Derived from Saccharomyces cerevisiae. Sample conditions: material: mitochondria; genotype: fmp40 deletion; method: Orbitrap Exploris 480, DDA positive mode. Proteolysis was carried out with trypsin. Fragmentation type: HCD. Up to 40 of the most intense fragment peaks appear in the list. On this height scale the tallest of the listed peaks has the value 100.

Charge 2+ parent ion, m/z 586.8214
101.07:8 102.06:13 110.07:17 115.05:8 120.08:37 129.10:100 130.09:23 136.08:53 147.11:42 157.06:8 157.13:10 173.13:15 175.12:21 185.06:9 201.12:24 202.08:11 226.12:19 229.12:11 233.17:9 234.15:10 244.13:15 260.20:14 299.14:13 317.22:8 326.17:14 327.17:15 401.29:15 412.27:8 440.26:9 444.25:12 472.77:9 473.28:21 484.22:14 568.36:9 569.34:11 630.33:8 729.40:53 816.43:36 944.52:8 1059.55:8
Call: LDKSPWEAVK
Probability correct: 0.99
Theoretical neutral mass: 1171.6237 Da | Error: +3.9 ppm | Bonds covered: 6 of 9 | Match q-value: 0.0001 | Protein match: Histidine--tRNA ligase, mitochondrial (HTS1, P07263) | Position in protein: 240-249 | Organism: Saccharomyces cerevisiae
Explained peaks: y1-H2O at 129.10; y6 at 729.40; y1 at 147.11; y7 at 816.43; a2 at 201.12; y1-NH3 at 130.09; PWEA internal at 484.22; E immonium at 102.06; b4 at 444.25; b2 at 229.12; y8++ at 472.77; y9 at 1059.55; y3 at 317.22; y8 at 944.52